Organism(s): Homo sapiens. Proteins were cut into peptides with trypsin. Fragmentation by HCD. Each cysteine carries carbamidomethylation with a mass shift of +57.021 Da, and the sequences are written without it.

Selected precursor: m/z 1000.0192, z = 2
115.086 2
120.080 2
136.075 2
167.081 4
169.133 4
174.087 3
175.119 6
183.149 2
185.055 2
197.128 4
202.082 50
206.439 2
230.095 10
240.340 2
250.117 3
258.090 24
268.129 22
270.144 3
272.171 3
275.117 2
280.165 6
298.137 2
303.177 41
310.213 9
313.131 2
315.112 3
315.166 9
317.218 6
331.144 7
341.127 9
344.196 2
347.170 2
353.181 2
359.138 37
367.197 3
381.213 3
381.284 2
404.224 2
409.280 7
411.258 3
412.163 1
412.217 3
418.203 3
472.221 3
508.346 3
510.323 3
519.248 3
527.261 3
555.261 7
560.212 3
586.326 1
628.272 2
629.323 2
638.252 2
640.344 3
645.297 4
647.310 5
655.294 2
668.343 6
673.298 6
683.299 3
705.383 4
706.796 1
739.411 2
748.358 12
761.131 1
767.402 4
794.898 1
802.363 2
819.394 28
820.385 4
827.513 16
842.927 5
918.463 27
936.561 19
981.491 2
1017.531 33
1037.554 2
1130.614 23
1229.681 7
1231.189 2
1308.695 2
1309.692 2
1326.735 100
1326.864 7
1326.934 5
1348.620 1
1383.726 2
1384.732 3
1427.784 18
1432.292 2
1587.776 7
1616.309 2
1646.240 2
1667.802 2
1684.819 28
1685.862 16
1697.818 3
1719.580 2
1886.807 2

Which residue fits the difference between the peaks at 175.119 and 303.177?
A residue mass of 128.059, that of glutamine (Q), matches the observed gap of 128.058.

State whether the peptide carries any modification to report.
No, nothing to report.

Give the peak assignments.
mz,ion
175.119,y1 +R
303.177,y2 +Q
418.203,y3 +D
519.248,y4 +T
647.310,y5 +Q
748.358,y6 +T
819.394,y7 +A
918.463,y8 +V
1017.531,y9 +V
1130.614,y10 +L
1229.681,y11 +V
1326.735,y12 +P
1427.784,y13 +T
202.082,b2 +SN
315.166,b3 +L
412.217,b4 +P
673.298,b6 +CT
802.363,y7-NH3
705.383,y13-H2O++
185.055,b2-NH3
298.137,b3-NH3
174.087,a2
645.297,a6
169.133,internal-PV-CO
197.128,internal-PV
230.095,internal-PC-CO
258.090,internal-PC
310.213,internal-PVL
341.127,internal-PCT-H2O
359.138,internal-PCT
409.280,internal-PVLV
411.258,internal-TPVL
472.221,internal-LPCT
508.346,internal-PVLVV
555.261,internal-PCTPV
668.343,internal-PCTPVL

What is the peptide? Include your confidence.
{"SNLPCTPVLVVATQTDQR": "99%"}

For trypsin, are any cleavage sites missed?
Zero missed sites.